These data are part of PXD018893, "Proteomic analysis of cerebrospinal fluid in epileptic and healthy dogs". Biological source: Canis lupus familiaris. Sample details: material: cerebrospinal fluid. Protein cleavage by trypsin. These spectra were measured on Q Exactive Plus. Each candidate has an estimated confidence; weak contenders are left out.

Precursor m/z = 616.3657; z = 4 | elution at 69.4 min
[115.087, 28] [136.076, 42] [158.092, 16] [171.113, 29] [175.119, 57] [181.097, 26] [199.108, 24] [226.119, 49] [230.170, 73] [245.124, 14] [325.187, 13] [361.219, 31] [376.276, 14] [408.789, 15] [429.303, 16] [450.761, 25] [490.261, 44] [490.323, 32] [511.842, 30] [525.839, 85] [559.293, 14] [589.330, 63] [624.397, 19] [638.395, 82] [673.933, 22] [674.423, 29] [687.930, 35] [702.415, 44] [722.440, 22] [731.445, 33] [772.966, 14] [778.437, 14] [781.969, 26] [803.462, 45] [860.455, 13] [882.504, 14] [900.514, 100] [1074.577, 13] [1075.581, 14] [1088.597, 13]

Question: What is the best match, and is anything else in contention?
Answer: YTK[+229.1629]K[+229.1629]APQVSTPTLVEVSR
Confidence: very strong

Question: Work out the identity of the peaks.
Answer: 175.119: y1 +R, 361.219: y3 +VS, 490.261: y4 +E, 589.330: y5 +V, 702.415: y6 +L, 803.462: y7 +T, 900.514: y8 +P, 450.761: y8^2, 1088.597: y10 +ST, 490.323: b4^2, 525.839: b5^2 +A, 638.395: b7^2 +PQ, 687.930: b8^2 +V, 731.445: b9^2 +S, 781.969: b10^2 +T, 158.092: y1-17, 245.124: y2-17, 882.504: y8-18, 722.440: b9-18^2, 772.966: b10-18^2, 171.113: int TP-28, 181.097: int TP-18, 199.108: int TP, 226.119: int PQ, 325.187: int PQV, 429.303: int K[+229.1629]A, 136.076: Imm-Y, 230.170: tag ion

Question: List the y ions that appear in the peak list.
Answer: y1, y3, y4, y5, y6, y7, y8 and y10.